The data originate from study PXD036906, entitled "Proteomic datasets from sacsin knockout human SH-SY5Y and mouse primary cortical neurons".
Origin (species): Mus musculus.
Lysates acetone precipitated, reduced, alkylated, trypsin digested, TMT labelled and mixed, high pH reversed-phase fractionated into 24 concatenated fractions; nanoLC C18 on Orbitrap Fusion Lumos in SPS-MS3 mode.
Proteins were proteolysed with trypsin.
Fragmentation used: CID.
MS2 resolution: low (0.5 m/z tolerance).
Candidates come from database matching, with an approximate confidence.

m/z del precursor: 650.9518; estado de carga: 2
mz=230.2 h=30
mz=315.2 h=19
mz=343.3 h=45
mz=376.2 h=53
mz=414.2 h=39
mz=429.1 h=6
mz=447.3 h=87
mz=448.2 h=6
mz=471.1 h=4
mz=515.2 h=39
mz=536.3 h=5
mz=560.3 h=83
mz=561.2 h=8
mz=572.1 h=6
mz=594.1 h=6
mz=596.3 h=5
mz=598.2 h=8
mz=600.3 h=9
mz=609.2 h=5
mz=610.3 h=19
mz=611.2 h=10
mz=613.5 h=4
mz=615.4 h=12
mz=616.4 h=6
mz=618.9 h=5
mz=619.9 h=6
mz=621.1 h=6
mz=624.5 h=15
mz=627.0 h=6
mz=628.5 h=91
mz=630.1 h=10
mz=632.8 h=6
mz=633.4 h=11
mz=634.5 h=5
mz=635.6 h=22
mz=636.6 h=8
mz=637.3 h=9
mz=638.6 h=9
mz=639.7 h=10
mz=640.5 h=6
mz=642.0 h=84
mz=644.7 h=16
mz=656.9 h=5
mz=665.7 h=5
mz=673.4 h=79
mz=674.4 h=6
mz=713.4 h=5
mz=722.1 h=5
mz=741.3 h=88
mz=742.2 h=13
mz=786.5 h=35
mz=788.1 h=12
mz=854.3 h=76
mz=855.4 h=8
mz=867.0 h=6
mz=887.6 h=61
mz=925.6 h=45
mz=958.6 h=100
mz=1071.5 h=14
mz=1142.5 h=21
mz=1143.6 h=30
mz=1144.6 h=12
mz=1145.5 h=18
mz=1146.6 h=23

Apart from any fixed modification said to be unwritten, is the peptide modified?
Yes, the peptide has a TMT 6/10/11-plex tag on the N-terminus and a TMT 6/10/11-plex tag on K8.

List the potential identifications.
{"(+229.16)-IATLLLAK(+229.16)": "99%"}

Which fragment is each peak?
a1 at 315.2; b1 at 343.3; y1 at 376.2; b2 at 414.2; y2-H2O at 429.1; y2 at 447.3; y2 isotope at 448.2; b3 at 515.2; y3 at 560.3; y3 isotope at 561.2; a4 at 600.3; b4-H2O at 610.3; b4-H2O isotope at 611.2; precursor-H2O++ at 642.0; y4 at 673.4; y4 isotope at 674.4; a5 at 713.4; y5 at 786.5; y6 at 887.6; b7 at 925.6; y7 at 958.6